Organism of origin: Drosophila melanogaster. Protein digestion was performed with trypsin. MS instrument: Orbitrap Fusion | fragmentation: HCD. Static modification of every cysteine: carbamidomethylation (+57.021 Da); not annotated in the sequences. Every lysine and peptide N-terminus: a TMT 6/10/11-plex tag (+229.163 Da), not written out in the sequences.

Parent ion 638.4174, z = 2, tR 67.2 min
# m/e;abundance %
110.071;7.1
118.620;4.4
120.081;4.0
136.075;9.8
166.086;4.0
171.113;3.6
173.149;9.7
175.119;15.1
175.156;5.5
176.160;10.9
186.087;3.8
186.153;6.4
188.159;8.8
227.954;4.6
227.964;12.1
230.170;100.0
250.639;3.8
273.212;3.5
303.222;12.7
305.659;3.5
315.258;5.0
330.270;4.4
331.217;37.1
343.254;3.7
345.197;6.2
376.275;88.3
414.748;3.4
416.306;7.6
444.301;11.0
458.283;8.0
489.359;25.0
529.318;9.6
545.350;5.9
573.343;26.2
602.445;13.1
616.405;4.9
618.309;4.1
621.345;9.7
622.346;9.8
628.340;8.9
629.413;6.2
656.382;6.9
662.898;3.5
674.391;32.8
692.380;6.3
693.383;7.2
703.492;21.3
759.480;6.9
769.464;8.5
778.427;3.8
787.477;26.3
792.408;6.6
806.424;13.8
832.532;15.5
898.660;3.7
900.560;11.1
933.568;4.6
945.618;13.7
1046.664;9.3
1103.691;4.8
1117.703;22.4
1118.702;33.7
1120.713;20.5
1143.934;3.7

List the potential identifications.
TIETILK (confidence 99%)

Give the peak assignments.
y1 (376.275), y2 (489.359), y3 (602.445), y4 (703.492), y5 (832.532), y6 (945.618), b1 (331.217), b2 (444.301), b3 (573.343), b4 (674.391), b5 (787.477), b6 (900.560), b4-H2O (656.382), b5-H2O (769.464), a1 (303.222), a2 (416.306), a3 (545.350), a5 (759.480), parent-H2O++ (629.413), whole tag (230.170)

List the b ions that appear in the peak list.
b1, b2, b3, b4, b5 and b6.

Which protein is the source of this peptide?
Ribosomal protein S6 kinase (S6k, P91656), residues 287 to 293.